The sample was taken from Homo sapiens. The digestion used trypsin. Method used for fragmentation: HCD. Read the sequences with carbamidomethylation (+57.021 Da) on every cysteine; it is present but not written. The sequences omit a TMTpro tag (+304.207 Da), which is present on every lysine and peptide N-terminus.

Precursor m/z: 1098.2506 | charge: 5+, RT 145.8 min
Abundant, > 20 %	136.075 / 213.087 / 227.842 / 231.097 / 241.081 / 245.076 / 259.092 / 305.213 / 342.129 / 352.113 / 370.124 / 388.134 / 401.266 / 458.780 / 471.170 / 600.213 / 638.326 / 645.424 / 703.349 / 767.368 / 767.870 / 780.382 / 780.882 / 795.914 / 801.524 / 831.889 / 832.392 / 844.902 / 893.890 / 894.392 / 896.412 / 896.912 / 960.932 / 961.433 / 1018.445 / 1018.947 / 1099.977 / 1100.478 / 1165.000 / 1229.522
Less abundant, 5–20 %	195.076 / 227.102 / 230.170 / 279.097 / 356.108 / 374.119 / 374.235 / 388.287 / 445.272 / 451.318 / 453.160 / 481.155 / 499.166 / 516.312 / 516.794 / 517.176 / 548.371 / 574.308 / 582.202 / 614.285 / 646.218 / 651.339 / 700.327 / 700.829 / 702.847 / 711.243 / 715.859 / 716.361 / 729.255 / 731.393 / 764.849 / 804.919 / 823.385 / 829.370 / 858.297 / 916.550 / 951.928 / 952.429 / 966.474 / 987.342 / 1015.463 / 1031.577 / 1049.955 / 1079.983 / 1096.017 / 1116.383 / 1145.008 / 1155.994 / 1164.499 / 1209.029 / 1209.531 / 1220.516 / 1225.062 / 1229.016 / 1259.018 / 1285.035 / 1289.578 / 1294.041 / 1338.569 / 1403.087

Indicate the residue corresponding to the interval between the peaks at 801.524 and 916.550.
The step is 115.026; aspartate (D) has residue mass 115.027 and matches it.

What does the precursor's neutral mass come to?
Evaluating 5 × (m/z − 1.00728) gives 5486.217 Da.

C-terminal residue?
It is lysine (K).

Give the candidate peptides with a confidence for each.
S(ph)AAGS(ph)EKEEEPEDEEEEEEEEEYDEEEEEEDDDRPPK
Assignment confidence: 0.99
Other contenders: -

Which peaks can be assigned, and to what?
immonium Y (136.075); intact tag (305.213); int(PED) (342.129); int(EDE-H2O) (356.108); int(EEE-H2O) (370.124); int(EDE) (374.119); int(EEE) (388.134); y4++ (401.266); b2-H3PO4 (445.272); y1 (451.318); y5++ (458.780); int(EPED) (471.170); b3-H3PO4 (516.312); int(EEEE) (517.176); y2 (548.371); int(PEDEE) (600.213); b3 (614.285); y8++ (638.326); y3 (645.424); b7-H3PO4++ (651.339); b7++ (700.327); b7++ M+1 (700.829); y9++ (702.847); y9++ M+1 (703.349); b8-H3PO4++ (715.859); b8-H3PO4++ M+1 (716.361); int(PEDEEE) (729.255); b8++ (764.849); y10++ (767.368); y10++ M+1 (767.870); b9-H3PO4++ (780.382); b9-H3PO4++ M+1 (780.882); y4 (801.524); b9++ (829.370); y11++ (831.889); y11++ M+1 (832.392); b10-H3PO4++ (844.902); b10++ (893.890); b10++ M+1 (894.392); y12++ (896.412); y12++ M+1 (896.912); y5 (916.550); y13-H2O++ (951.928); y13-H2O++ M+1 (952.429); y13++ (960.932); y13++ M+1 (961.433); b13-H3PO4++ (1015.463); y14++ (1018.445); y14++ M+1 (1018.947); y6 (1031.577); b14-H3PO4++ (1079.983); y15++ (1099.977); y15++ M+1 (1100.478); y16-NH3++ (1155.994); y16++ (1164.499); y16++ M+1 (1165.000); b16-H3PO4++ (1209.029); b16-H3PO4++ M+1 (1209.531); y17-NH3++ (1220.516); y17++ (1229.016); y17++ M+1 (1229.522); y18-NH3++ (1285.035)

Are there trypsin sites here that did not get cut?
The missed-cleavage count is 1, with no cut after K7.

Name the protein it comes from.
Transcription elongation factor SPT5 (SUPT5H, O00267), residues 32 to 68.